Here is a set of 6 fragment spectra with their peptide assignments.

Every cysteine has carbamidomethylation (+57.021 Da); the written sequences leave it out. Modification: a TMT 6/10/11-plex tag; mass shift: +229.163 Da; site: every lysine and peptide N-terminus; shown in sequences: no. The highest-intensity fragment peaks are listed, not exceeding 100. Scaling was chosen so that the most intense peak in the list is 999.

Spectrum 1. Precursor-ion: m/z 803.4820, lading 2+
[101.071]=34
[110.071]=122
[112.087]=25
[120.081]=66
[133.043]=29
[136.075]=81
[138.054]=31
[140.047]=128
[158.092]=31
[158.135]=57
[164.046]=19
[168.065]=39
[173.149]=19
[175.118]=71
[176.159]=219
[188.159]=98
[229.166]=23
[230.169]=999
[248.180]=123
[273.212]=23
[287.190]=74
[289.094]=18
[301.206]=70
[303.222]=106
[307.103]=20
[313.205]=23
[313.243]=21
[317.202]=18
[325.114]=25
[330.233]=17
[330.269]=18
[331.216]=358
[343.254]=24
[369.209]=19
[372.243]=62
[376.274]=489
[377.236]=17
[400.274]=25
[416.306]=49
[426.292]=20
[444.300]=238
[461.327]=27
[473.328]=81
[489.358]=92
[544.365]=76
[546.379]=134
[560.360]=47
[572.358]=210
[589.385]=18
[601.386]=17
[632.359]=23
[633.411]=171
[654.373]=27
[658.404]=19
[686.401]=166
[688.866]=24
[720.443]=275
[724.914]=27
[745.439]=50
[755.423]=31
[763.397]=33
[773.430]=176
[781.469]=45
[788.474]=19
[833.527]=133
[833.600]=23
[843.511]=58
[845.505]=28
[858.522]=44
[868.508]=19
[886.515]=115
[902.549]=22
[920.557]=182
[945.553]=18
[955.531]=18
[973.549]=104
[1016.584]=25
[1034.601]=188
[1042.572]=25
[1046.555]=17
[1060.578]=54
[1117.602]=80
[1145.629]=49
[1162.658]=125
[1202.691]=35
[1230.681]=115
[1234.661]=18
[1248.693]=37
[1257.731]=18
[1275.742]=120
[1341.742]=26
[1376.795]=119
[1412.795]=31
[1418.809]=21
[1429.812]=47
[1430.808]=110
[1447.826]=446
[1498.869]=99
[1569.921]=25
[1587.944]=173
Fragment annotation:
101.071: imm. Q
230.169: whole tag
303.222: a1
331.216: b1
376.274: y1
416.306: a2
426.292: b2-H2O
444.300: b2
489.358: y2
544.365: a3
546.379: y3
572.358: b3
633.411: y4
658.404: a4
686.401: b4
720.443: y5
745.439: a5
755.423: b5-H2O
773.430: b5
833.527: y6
858.522: a6
868.508: b6-H2O
886.515: b6
902.549: y7-H2O
920.557: y7
945.553: a7
955.531: b7-H2O
973.549: b7
1016.584: y8-H2O
1034.601: y8
1042.572: b8-H2O
1060.578: b8
1117.602: b9
1145.629: y9-NH3
1162.658: y9
1202.691: a10
1230.681: b10
1257.731: y10-H2O
1275.742: y10
Top candidate: TLQNSLSSGLK (confidence 99%)
Formula: C64[13C]8H126N16[15N]2O22
Cleavages seen: 10 of 10
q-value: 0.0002

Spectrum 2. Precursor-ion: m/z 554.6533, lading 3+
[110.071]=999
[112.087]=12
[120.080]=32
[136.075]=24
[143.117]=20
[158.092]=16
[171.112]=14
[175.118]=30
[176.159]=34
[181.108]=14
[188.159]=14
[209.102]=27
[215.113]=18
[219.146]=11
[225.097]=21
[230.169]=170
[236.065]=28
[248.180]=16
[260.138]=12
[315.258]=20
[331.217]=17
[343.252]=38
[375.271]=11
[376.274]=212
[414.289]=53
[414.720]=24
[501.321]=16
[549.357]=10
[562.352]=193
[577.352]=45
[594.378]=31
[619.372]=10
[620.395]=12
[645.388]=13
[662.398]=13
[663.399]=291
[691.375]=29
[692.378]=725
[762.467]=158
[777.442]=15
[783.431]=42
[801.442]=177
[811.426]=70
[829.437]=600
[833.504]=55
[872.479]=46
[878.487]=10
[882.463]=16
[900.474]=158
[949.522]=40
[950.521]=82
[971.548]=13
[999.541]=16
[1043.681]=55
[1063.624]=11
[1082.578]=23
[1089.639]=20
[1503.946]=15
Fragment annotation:
110.071: imm. H
136.075: imm. Y
143.117: internal-AV-CO
171.112: internal-AV
181.108: internal-HA-CO
209.102: internal-HA
230.169: whole tag
315.258: a1
343.252: b1
376.274: y1
414.289: b2
549.357: a3
562.352: y2
577.352: b3
645.388: y3-H2O
663.399: y3
692.378: b4
762.467: y4
801.442: a5
811.426: b5-H2O
829.437: b5
833.504: y5
872.479: a6
882.463: b6-H2O
900.474: b6
971.548: a7
999.541: b7
1082.578: b8-H2O
Top candidate: LAYDHAVTWK (confidence 99%)
Formula: C73[13C]8H122N16[15N]2O19
Cleavages seen: 9 of 9
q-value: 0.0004

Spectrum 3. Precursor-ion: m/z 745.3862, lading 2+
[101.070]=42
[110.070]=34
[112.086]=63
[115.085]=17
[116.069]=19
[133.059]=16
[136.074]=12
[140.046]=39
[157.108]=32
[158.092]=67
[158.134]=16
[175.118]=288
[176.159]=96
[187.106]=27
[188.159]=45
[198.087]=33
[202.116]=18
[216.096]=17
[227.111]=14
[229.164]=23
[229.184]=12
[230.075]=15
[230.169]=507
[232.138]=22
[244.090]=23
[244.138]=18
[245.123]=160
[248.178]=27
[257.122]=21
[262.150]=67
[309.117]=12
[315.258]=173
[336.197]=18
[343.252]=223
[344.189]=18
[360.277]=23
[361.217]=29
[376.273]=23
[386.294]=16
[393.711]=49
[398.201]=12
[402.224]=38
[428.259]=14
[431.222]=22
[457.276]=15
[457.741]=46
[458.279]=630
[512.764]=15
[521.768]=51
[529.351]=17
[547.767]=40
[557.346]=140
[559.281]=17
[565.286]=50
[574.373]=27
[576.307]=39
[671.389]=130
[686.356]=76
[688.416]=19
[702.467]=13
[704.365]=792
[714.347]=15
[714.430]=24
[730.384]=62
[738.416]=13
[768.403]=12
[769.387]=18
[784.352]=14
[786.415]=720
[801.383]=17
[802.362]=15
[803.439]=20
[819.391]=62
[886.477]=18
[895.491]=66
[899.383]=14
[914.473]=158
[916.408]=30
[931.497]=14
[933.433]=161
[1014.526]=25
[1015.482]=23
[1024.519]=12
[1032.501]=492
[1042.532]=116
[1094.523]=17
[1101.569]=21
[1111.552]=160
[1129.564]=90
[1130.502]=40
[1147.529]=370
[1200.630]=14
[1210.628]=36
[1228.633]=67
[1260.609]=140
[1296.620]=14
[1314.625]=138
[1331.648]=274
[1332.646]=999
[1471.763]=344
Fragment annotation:
101.070: imm. Q
112.086: imm. R-NH3
157.108: y1-H2O
158.092: y1-NH3
175.118: y1
187.106: internal-SV
198.087: internal-QS-H2O
216.096: internal-QS
230.075: internal-ND
230.169: whole tag
244.090: internal-DQ
244.138: y2-H2O
245.123: y2-NH3
257.122: internal-QQ
262.150: y2
315.258: a1
343.252: b1
344.189: y3-NH3
361.217: y3
431.222: y4-NH3
458.279: b2
529.351: a3
557.346: b3
559.281: y5-NH3
576.307: y5
671.389: b4
686.356: y6-H2O
704.365: y6
768.403: b5-H2O
769.387: b5-NH3
786.415: b5
801.383: y7-H2O
802.362: y7-NH3
819.391: y7
886.477: a6
914.473: b6
916.408: y8-NH3
933.433: y8
1015.482: y9-NH3
1024.519: b7-H2O
1032.501: y9
1042.532: b7
1101.569: a8
1111.552: b8-H2O
1129.564: b8
1130.502: y10-NH3
1147.529: y10
1200.630: a9
1210.628: b9-H2O
1228.633: b9
Top candidate: LDVNDQQSVSR (confidence 90%)
Formula: C58[13C]4H105N18[15N]O23
Cleavages seen: 10 of 10
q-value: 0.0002

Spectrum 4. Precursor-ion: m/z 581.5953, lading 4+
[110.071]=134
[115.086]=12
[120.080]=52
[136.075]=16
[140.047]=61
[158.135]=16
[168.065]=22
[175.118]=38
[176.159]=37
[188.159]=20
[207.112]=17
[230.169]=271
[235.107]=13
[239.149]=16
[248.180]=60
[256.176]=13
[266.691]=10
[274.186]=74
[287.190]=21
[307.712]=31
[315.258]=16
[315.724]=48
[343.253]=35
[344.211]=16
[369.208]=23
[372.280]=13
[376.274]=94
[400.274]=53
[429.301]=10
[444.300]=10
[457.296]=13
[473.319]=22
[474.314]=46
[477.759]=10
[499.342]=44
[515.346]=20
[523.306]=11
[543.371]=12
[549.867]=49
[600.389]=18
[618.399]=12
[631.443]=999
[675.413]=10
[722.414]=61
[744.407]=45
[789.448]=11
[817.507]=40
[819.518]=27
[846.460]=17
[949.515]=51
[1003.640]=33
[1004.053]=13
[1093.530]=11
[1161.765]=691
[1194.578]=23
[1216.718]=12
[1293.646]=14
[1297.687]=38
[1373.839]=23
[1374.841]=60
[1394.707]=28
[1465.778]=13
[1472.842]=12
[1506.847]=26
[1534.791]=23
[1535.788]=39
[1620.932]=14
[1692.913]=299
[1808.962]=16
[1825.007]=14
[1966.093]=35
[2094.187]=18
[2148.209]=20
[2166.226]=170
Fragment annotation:
120.080: imm. F
207.112: internal-SF-CO
230.169: whole tag
235.107: internal-SF
256.176: internal-VR
266.691: y2^2
287.190: b1
307.712: y3-NH3^2
372.280: a2
376.274: y1
400.274: b2
429.301: internal-AK
499.342: b3
515.346: y2-NH3
600.389: b4
631.443: y3
789.448: b11^2
817.507: y5
949.515: b7
1374.841: y8
1472.842: y9-NH3
1506.847: b10
1692.913: b12
1825.007: y12
Top candidate: GLVTSFDAKEADVRK (confidence 99%)
Formula: C95[13C]12H178N23[15N]3O30
Cleavages seen: 10 of 14
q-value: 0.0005

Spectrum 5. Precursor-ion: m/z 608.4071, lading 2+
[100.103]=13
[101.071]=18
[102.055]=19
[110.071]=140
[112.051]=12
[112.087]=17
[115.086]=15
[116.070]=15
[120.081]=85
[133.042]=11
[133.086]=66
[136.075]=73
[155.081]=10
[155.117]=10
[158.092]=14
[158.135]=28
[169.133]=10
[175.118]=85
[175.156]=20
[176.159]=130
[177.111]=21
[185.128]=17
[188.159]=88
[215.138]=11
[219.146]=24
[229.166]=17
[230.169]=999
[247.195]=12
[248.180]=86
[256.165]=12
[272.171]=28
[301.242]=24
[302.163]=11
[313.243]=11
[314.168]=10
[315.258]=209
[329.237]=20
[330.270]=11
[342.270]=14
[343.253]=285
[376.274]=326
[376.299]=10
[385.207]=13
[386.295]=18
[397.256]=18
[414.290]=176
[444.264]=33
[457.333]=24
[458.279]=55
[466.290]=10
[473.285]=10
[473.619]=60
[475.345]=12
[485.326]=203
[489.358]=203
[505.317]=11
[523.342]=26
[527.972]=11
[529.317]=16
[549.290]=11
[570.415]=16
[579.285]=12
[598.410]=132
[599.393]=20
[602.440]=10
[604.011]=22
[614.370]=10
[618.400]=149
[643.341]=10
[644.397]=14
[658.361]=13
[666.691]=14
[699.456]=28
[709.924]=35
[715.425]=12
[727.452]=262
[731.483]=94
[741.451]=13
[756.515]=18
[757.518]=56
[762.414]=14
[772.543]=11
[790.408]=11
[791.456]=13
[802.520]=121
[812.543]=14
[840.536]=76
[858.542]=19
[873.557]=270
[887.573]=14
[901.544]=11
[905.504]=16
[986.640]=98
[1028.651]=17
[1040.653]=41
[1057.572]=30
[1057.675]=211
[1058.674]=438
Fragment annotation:
102.055: imm. E
185.128: internal-AI
230.169: whole tag
256.165: internal-AAI
314.168: internal-AIE
315.258: a1
343.253: b1
376.274: y1
385.207: internal-AAIE
386.295: a2
414.290: b2
457.333: a3
485.326: b3
489.358: y2
570.415: a4
598.410: b4
618.400: y3
699.456: a5
727.452: b5
731.483: y4
802.520: y5
812.543: a6
840.536: b6
873.557: y6
Top candidate: IAAIELK (confidence 95%)
Formula: C51[13C]8H104N10[15N]2O14
Cleavages seen: 6 of 6
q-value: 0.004

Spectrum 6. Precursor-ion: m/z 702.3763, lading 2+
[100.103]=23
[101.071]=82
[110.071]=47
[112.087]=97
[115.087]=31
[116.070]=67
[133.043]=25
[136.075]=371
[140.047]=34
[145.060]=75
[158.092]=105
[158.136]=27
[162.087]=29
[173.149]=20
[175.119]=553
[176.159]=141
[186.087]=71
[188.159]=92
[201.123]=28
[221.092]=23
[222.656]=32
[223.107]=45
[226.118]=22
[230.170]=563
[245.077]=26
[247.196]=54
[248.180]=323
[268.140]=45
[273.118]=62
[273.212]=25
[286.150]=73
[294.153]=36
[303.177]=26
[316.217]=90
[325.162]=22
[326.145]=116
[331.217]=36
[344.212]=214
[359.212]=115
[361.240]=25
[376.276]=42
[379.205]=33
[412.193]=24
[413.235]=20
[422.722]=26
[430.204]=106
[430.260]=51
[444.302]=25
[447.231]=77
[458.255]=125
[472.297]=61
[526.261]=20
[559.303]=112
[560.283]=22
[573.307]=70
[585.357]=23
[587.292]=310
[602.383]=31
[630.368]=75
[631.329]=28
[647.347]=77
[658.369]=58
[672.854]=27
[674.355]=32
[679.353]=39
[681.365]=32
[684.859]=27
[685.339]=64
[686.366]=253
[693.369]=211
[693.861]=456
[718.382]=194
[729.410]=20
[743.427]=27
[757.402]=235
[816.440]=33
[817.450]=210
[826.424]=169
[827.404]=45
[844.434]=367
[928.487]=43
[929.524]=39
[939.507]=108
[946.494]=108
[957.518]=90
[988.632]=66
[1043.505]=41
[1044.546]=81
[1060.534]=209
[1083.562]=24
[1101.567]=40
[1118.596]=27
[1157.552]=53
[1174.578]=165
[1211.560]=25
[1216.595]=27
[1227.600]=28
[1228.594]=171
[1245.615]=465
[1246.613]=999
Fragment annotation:
101.071: imm. Q
112.087: imm. R-NH3
145.060: internal-SG
158.092: y1-NH3
175.119: y1
186.087: internal-GQ
201.123: internal-SI
230.170: whole tag
273.118: internal-SGQ
286.150: y2-NH3
303.177: y2
316.217: a1
344.212: b1
430.204: y4-NH3
430.260: a2
447.231: y4
458.255: b2
559.303: a3
587.292: b3
647.347: y6
658.369: a4
686.366: b4
693.369: prec-H2O^2
693.861: prec-NH3^2
718.382: y7
729.410: a5
757.402: b5
816.440: a6
817.450: y8
826.424: b6-H2O
827.404: b6-NH3
844.434: b6
928.487: y9-H2O
929.524: a7
939.507: b7-H2O
946.494: y9
957.518: b7
1043.505: y10-NH3
1044.546: b8
1060.534: y10
1083.562: b9-H2O
1101.567: b9
Top candidate: NNEVASISGQR (confidence 99%)
Formula: C54[13C]4H99N18[15N]O21
Cleavages seen: 10 of 10
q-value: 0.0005

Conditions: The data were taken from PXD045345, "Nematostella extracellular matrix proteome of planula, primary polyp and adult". In terms of species, the sample is from Nematostella vectensis. Cleavage enzyme: trypsin. Acquisition instrument: Q Exactive.